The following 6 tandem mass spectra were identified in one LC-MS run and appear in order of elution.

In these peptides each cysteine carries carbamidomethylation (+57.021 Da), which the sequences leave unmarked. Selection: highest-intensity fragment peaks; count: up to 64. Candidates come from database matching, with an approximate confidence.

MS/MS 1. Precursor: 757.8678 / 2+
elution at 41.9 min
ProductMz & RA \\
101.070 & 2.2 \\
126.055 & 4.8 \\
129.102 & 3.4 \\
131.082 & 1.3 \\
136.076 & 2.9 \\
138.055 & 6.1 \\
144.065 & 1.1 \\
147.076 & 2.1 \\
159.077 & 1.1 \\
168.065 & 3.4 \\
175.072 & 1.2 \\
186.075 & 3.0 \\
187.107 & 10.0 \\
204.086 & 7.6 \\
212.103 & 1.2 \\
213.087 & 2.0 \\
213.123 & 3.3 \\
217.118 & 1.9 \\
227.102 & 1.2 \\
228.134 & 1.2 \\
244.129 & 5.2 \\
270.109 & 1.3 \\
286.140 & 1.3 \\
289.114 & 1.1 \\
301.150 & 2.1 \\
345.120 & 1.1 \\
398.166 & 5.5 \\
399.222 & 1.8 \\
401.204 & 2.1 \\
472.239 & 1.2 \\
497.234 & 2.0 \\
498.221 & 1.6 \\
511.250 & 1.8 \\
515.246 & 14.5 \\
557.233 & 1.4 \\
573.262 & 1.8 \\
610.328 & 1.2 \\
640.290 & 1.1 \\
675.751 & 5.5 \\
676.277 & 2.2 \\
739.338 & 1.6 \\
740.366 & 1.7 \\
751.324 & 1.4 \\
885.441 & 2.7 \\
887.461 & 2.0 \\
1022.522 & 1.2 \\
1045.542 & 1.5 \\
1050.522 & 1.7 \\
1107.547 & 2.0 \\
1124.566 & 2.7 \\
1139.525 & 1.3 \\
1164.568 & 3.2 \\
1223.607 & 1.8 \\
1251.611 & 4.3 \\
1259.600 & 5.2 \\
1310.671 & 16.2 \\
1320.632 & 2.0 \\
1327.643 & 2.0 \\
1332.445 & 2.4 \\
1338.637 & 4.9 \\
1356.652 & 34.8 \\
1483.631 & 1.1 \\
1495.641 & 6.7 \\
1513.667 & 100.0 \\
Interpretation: SAPPTRGPPPSYGGSS - strong
Fragment assignments: 131.082 -> a2 | 136.076 -> imm Y | 159.077 -> b2 | 175.072 -> y2-H2O | 228.134 -> a3 | 289.114 -> y4-H2O | 573.262 -> y12-NH3 2+ | 610.328 -> b6 | 751.324 -> y8 | 1045.542 -> b11 | 1259.600 -> y13 | 1338.637 -> y14-H2O | 1356.652 -> y14

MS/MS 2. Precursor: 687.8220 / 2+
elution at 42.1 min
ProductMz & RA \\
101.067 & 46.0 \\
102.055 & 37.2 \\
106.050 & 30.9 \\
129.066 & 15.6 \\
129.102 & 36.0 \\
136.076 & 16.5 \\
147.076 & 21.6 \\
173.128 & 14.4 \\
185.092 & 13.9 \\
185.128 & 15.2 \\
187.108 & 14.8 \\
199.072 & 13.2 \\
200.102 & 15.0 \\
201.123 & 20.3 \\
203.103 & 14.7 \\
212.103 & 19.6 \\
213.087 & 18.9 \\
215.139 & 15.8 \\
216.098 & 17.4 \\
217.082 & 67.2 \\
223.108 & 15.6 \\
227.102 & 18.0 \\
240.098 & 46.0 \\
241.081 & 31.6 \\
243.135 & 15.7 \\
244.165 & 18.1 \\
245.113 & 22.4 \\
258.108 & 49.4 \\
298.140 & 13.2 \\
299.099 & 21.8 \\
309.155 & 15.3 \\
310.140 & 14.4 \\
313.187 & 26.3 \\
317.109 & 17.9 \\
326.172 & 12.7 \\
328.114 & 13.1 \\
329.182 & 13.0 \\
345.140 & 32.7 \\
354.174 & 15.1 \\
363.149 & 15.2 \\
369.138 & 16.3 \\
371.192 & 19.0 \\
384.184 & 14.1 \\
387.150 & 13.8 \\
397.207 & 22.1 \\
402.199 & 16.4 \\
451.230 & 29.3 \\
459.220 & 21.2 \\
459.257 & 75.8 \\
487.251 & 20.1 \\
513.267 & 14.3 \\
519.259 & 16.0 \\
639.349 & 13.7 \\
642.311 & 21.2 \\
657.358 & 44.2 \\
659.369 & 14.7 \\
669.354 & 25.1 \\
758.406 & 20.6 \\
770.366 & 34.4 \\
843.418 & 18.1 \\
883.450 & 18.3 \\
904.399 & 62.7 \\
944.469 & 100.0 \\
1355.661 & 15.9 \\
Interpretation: LAQAEEQLEQES - very strong
Fragment assignments: 102.055 -> imm E | 106.050 -> y1 | 185.128 -> b2 | 217.082 -> y2-H2O | 313.187 -> b3 | 345.140 -> y3-H2O | 363.149 -> y3 | 513.267 -> b5 | 642.311 -> b6 | 770.366 -> b7 | 883.450 -> b8

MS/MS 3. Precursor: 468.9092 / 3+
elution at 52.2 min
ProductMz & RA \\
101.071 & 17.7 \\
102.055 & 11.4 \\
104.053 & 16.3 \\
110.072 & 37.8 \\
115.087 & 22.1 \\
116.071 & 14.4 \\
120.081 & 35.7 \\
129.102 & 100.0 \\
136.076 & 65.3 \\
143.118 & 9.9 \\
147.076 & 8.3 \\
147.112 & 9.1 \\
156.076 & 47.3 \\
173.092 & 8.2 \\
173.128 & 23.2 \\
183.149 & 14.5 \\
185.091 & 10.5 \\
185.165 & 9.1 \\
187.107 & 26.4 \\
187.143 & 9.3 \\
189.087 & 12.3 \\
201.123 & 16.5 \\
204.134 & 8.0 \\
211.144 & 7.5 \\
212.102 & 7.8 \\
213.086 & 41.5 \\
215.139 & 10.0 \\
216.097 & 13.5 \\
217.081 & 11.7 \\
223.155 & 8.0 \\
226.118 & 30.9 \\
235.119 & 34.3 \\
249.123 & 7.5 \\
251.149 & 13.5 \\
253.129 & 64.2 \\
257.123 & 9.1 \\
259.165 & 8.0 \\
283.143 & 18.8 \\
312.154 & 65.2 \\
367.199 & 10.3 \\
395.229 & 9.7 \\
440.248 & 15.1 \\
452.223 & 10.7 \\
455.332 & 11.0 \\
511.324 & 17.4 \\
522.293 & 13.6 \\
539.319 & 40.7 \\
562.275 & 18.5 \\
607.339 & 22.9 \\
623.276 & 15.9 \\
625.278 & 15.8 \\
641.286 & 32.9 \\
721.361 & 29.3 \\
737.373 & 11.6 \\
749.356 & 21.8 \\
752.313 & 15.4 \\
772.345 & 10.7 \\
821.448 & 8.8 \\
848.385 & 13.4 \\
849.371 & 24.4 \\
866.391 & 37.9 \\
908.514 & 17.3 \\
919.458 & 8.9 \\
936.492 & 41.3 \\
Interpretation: KVPDVPQGTETPH - very strong
Fragment assignments: 101.071 -> imm Q | 102.055 -> imm E | 110.072 -> imm H | 156.076 -> y1 | 211.144 -> b2-NH3 | 235.119 -> y2-H2O | 253.129 -> y2 | 312.154 -> int. VPD | 440.248 -> b4 | 511.324 -> a5 | 522.293 -> b5-NH3 | 539.319 -> b5 | 623.276 -> y6-H2O | 641.286 -> y6 | 752.313 -> y7-NH3 | 821.448 -> b8 | 848.385 -> y8-H2O | 849.371 -> y8-NH3 | 866.391 -> y8

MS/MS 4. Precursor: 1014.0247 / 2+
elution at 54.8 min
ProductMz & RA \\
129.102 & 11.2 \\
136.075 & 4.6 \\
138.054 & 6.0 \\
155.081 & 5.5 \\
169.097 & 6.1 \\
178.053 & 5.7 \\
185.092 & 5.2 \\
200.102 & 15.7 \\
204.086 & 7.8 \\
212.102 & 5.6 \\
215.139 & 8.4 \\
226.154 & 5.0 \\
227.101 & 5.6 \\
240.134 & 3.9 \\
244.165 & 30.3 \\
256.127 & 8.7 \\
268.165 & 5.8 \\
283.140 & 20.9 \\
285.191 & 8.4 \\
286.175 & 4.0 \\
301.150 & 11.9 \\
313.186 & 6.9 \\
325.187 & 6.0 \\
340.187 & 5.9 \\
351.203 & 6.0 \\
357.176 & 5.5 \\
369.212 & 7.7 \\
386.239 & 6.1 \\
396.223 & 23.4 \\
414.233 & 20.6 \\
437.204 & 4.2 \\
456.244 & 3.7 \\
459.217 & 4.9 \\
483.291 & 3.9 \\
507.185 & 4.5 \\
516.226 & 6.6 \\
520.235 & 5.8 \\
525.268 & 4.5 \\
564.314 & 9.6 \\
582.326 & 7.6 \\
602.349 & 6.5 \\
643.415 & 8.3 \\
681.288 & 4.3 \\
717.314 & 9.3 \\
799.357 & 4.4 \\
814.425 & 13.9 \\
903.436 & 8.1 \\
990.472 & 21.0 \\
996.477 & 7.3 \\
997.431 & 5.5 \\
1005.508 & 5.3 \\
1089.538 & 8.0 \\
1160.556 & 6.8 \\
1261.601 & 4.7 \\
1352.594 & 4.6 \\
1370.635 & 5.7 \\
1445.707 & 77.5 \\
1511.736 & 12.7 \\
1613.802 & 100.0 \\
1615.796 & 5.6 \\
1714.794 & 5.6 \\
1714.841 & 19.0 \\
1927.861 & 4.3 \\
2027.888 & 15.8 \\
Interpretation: AGALTPAPSTAVSGEDASTVPK - strong
Fragment assignments: 129.102 -> y1-H2O | 169.097 -> int. PA | 185.092 -> int. PS | 200.102 -> b3 | 215.139 -> int. LT | 226.154 -> y2-H2O | 244.165 -> y2 | 256.127 -> int. APS | 268.165 -> int. ALT-H2O | 285.191 -> a4 | 286.175 -> int. ALT | 313.186 -> b4 | 357.176 -> int. APST | 386.239 -> a5 | 396.223 -> b5-H2O | 414.233 -> b5 | 456.244 -> int. PSTAV | 525.268 -> int. PAPSTA | 564.314 -> b7-H2O | 582.326 -> b7 | 602.349 -> y6 | 903.436 -> y9 | 990.472 -> y10 | 1005.508 -> p-NH3 2+ | 1089.538 -> y11 | 1445.707 -> y15 | 1613.802 -> y17 | 1714.841 -> y18

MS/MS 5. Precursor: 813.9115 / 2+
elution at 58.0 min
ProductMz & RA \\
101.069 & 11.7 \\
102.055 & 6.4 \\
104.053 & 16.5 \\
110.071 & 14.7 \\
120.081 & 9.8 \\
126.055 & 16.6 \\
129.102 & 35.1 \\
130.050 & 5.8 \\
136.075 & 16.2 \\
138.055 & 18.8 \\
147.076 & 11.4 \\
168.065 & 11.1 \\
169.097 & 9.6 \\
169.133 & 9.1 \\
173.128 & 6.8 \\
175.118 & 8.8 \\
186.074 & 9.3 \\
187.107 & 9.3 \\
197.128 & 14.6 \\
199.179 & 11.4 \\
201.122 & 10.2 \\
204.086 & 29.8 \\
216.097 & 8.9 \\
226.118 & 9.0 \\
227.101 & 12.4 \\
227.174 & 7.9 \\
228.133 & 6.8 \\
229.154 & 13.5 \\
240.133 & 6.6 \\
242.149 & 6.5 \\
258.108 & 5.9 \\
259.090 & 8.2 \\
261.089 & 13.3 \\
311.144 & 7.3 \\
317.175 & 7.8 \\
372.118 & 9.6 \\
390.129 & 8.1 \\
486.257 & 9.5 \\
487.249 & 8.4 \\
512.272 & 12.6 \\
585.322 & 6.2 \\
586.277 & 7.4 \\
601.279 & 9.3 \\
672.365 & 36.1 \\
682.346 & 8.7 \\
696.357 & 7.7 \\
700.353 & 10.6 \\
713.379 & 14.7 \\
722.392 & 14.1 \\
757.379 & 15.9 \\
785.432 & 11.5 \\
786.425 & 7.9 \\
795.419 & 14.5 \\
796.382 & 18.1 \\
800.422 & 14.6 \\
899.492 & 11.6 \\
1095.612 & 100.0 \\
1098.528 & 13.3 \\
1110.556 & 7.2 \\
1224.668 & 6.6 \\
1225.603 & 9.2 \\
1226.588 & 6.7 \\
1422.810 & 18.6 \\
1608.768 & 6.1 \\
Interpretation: AAMEEPVVQPSVVDR - strong
Fragment assignments: 102.055 -> imm E | 104.053 -> imm M | 175.118 -> y1 | 372.118 -> int. MEE-H2O | 390.129 -> int. MEE | 672.365 -> y6 | 800.422 -> y7 | 899.492 -> y8 | 1095.612 -> y10

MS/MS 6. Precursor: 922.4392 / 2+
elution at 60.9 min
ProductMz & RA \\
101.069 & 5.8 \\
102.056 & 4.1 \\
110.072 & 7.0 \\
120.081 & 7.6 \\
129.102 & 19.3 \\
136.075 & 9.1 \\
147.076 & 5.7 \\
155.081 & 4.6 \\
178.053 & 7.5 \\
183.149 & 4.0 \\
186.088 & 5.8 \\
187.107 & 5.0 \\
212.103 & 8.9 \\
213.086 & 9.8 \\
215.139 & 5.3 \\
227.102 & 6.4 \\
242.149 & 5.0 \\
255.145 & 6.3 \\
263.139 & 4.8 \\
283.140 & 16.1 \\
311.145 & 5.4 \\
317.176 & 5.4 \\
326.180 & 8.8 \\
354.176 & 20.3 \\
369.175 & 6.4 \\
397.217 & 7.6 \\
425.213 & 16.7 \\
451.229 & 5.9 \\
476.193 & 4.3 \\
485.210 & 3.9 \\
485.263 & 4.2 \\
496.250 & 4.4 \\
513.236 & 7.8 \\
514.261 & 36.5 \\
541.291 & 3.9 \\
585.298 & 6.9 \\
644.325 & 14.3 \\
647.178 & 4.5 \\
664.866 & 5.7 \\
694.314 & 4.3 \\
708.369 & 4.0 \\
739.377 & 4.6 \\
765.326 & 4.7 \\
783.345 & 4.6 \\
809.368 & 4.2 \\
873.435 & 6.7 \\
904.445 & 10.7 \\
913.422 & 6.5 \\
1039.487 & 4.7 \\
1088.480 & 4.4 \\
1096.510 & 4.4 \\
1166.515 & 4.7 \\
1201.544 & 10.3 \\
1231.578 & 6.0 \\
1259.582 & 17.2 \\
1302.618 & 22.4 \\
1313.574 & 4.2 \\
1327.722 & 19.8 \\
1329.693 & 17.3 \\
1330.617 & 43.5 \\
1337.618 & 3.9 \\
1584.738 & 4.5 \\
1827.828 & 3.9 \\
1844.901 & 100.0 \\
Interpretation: GAPLREDWNGYAPGGAAAA - strong
Fragment assignments: 102.056 -> imm E | 136.075 -> imm Y | 186.088 -> int. GGA | 212.103 -> int. PGG | 283.140 -> int. APGG | 354.176 -> int. PGGAA | 425.213 -> int. PGGAAA | 514.261 -> y7 | 585.298 -> y8 | 739.377 -> b7 | 913.422 -> p-H2O 2+ | 1039.487 -> b9 | 1088.480 -> y12-NH3 | 1096.510 -> b10 | 1231.578 -> a11 | 1259.582 -> b11 | 1302.618 -> a12 | 1313.574 -> b12-NH3 | 1330.617 -> b12

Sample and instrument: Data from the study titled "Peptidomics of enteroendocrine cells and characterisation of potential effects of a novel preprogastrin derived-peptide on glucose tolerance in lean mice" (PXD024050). The sample was sourced from Mus musculus. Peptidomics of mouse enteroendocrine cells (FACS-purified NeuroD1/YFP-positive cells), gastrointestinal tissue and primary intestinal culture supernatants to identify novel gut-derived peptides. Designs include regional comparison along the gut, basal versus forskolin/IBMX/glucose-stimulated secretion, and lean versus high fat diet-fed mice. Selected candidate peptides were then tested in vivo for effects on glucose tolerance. Take into account that no protease digestion was applied to these peptides. The instrument used was Q Exactive.